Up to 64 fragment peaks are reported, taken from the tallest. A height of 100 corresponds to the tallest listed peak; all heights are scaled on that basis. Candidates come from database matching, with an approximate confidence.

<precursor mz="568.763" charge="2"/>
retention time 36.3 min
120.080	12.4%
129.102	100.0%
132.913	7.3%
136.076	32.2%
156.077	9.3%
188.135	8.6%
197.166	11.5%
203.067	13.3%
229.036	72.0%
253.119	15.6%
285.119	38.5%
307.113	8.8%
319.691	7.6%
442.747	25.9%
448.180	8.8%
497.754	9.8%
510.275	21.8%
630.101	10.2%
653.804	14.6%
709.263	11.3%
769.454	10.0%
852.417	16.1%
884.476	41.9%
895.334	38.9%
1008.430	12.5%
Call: KLWC[+57.0215]TYHE
Estimated probability: 0.99
Elemental formula: C52H73N13O14S | Calculated monoisotopic mass: 1135.5121 Da | Protein: Aldo-keto reductase family 1 member B1 (AKR1B1, P15121) | Observed mass: 1135.511 Da
Fragment matches: y6 895.334, y2 285.119, imm(Y) 136.076, b6 852.417, y7 1008.430, y5 709.263, y3 448.180

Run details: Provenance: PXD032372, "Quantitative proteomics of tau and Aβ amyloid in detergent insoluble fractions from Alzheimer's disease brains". Taxon: Homo sapiens. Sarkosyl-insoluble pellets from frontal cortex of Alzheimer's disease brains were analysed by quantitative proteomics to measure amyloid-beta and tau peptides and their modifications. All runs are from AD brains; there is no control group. Digestion enzyme: Lys-N. Fragment spectra were generated by HCD and measured on Orbitrap Eclipse.